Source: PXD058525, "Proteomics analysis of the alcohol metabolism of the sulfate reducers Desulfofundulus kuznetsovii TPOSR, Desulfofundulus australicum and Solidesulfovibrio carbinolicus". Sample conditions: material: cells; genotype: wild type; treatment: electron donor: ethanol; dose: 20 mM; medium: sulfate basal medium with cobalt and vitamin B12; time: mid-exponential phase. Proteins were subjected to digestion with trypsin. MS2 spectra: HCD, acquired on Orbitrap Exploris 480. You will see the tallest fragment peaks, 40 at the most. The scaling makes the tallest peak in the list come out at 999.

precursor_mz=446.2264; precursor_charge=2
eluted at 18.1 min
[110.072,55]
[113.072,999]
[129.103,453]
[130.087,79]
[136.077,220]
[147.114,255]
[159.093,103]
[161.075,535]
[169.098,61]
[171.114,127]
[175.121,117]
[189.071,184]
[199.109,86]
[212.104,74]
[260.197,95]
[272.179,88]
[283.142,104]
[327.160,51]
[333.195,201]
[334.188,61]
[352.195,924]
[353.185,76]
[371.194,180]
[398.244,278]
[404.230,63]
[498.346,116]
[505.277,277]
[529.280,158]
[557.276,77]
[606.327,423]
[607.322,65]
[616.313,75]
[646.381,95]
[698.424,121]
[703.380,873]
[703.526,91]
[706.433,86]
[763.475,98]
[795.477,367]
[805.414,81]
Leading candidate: GMPTTAWK (confidence 99%)
Mods: none | Formula: C40H62N10O11S | Theoretical neutral mass: 890.4320 Da | Mass error: +7.0 ppm | Bonds covered: 6 of 7 | From protein: Initiator Rep protein WH1 domain-containing protein (C3Y92_20640, A0A4P6HQV0) | Location: 147-154 | Neutral mass: 890.438 Da | Residues the ladder does not order: G1-M2
Marked peaks:
[110.072,55] "?"
[113.072,999] "?"
[129.103,453] "y1-H2O+"
[130.087,79] "y1-NH3+"
[136.077,220] "?"
[147.114,255] "y1+"
[159.093,103] "W immonium"
[161.075,535] "a2+"
[169.098,61] "?"
[171.114,127] "PT-CO internal"
[175.121,117] "?"
[189.071,184] "b2+"
[199.109,86] "PT internal"
[212.104,74] "?"
[260.197,95] "?"
[272.179,88] "?"
[283.142,104] "?"
[327.160,51] "?"
[333.195,201] "y2+"
[334.188,61] "?"
[352.195,924] "y6++"
[353.185,76] "?"
[371.194,180] "PTTA internal"
[398.244,278] "?"
[404.230,63] "y3+"
[498.346,116] "?"
[505.277,277] "y4+"
[529.280,158] "?"
[557.276,77] "PTTAW internal"
[606.327,423] "y5+"
[607.322,65] "?"
[616.313,75] "?"
[646.381,95] "?"
[698.424,121] "?"
[703.380,873] "y6+"
[703.526,91] "?"
[706.433,86] "?"
[763.475,98] "?"
[795.477,367] "?"
[805.414,81] "?"